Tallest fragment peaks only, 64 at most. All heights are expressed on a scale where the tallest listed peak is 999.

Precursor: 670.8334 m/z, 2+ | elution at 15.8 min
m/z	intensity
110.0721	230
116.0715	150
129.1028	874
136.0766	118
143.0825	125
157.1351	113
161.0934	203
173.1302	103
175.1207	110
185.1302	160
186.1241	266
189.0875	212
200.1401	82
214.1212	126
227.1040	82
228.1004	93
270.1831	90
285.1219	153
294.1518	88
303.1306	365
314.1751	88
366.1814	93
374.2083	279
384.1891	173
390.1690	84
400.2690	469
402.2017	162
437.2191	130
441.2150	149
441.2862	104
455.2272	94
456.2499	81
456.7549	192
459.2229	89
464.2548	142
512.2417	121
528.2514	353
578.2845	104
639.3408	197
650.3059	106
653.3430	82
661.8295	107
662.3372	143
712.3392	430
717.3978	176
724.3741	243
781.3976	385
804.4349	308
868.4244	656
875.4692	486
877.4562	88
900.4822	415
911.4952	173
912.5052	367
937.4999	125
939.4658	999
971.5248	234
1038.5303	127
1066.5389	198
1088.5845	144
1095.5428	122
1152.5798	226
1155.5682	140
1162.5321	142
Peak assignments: 129.1028 -> y1-H2O, 161.0934 -> a2, 189.0875 -> b2, 214.1212 -> internal GGV, 228.1004 -> b3-H2O, 285.1219 -> b4-H2O, 294.1518 -> y2, 303.1306 -> b4, 374.2083 -> a5, 384.1891 -> b5-H2O, 402.2017 -> b5, 441.2150 -> y3, 455.2272 -> b6-H2O, 464.2548 -> y4-CH4SO, 528.2514 -> y4, 661.8295 -> precursor-H2O^2+, 662.3372 -> precursor-H2O^2+ isotope, 717.3978 -> y7-CH4SO, 724.3741 -> y6, 781.3976 -> y7, 804.4349 -> y8-CH4SO, 868.4244 -> y8, 875.4692 -> y9-CH4SO, 939.4658 -> y9, 1038.5303 -> y10, 1088.5845 -> y12-CH4SO, 1095.5428 -> y11, 1152.5798 -> y12
Suggested sequence: STGGVASGPVSFM[Oxidation]K [99%]
Modifications: oxidation on M13
Molecular formula: C57H93N15O20S
Calculated monoisotopic mass: 1339.6442 Da
Source protein: Ribonucleoside-diphosphate reductase (DEACI_0682, A0A8S0VVS0)
Protein positions: 146-159
Species: Acididesulfobacillus acetoxydans
Observed mass: 1339.652 Da
Stretches of unproven order: S1-T2, P9-V10, M13-K14

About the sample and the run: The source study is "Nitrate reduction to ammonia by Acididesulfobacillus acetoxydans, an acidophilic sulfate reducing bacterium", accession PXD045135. The specimen is from Acididesulfobacillus acetoxydans. The sample: strain: DSM 29876; material: cells; medium: anoxic basal medium with glycerol and yeast extract; time: mid-exponential phase; treatment: nitrate as electron acceptor (20 mM nitrate). Protein cleavage by trypsin. Instrument: Orbitrap Exploris 480; fragmentation: HCD.